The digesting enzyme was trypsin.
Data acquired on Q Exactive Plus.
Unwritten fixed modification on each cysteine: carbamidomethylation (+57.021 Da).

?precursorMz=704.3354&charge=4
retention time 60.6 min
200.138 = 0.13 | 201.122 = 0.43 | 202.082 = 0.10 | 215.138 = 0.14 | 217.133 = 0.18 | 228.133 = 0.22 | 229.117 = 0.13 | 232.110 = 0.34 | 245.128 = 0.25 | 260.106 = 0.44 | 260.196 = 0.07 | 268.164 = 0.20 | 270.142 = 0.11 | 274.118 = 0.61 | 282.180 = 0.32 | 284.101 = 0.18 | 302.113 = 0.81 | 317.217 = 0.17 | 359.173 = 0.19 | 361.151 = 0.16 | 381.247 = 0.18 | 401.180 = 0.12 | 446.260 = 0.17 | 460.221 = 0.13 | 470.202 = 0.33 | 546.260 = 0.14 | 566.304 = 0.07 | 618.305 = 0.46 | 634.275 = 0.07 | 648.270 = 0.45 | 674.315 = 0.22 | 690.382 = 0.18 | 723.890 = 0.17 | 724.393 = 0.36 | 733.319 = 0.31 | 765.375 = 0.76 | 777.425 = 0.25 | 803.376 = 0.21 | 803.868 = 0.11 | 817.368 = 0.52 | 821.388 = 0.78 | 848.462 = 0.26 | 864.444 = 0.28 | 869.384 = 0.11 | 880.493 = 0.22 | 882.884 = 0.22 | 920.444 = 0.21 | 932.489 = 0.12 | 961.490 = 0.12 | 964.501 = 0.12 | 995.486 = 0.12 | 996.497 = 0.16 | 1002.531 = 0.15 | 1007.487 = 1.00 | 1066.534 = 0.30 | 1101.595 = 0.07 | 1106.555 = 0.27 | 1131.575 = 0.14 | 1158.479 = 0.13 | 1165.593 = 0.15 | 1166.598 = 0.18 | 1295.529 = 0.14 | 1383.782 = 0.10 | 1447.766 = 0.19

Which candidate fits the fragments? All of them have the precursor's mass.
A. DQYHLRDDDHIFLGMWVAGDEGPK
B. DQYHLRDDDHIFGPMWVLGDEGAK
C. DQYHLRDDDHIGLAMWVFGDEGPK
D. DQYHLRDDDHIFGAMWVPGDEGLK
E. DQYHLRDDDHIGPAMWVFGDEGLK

The answer is DQYHLRDDDHIGPAMWVFGDEGLK, option E.

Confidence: good, 90%
Peak labels:
y2 260.196
internal IGP 268.164
y3 317.217
y4 446.260
y6 618.305
b10(2+) 648.270
b12(2+) 733.319
y7 765.375
y21(3+) 803.376
b14(2+) 817.368
y8 864.444
b15(2+) 882.884
b9 1158.479
b10 1295.529